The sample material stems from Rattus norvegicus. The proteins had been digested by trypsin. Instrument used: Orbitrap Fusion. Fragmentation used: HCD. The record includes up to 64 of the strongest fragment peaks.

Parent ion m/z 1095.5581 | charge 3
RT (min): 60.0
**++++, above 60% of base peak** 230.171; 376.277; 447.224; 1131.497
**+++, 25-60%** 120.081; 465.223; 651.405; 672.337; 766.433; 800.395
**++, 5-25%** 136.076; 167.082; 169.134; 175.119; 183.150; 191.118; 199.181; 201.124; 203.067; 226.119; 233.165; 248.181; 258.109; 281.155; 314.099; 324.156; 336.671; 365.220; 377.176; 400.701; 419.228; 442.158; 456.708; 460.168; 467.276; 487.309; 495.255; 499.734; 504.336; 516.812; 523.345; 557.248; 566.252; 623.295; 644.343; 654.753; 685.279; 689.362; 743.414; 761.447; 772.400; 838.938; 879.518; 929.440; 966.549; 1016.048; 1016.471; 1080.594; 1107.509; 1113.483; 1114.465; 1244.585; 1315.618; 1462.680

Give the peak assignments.
| m/z | ion |
|---|---|
| 376.277 | y(1) |
| 504.336 | y(2) |
| 651.405 | y(3) |
| 766.433 | y(4) |
| 879.518 | y(5) |
| 966.549 | y(6) |
| 1080.594 | y(7) |
| 447.224 | b(2) |
| 672.337 | b(4) |
| 800.395 | b(5) |
| 929.440 | b(6) |
| 1016.471 | b(7) |
| 1131.497 | b(8) |
| 1244.585 | b(9) |
| 1315.618 | b(10) |
| 1462.680 | b(11) |
| 487.309 | y(2)-NH3 |
| 1113.483 | b(8)-H2O |
| 1114.465 | b(8)-NH3 |
| 419.228 | a(2) |
| 644.343 | a(4) |
| 772.400 | a(5) |
| 201.124 | internal SI |
| 203.067 | internal SD |
| 226.119 | internal PQ |
| 258.109 | internal QE |
| 460.168 | internal QESD |
| 685.279 | internal PQQESD |
| 120.081 | F immonium |
| 230.171 | cleaved tag |

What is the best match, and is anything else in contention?
[TMT6plex]-GC[Carbamidomethyl]PQQESDIAFLIDGSGSINSIDFQK[TMT6plex]
Reliability: almost certain, 99%
Runners-up: none

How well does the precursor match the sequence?
Compared with the calculated m/z (1095.5552), the error amounts to +2.7 ppm.

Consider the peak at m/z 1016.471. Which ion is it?
m/z 1016.471 is labelled b(7), which refers to the first 7 residues (GCPQQES), charge 1+.

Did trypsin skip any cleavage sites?
Missed cleavages: none.

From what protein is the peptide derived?
Integrin subunit alpha D (Itgam, A0A0G2K4L8), residues 143 to 168 (shared; other genes: 1).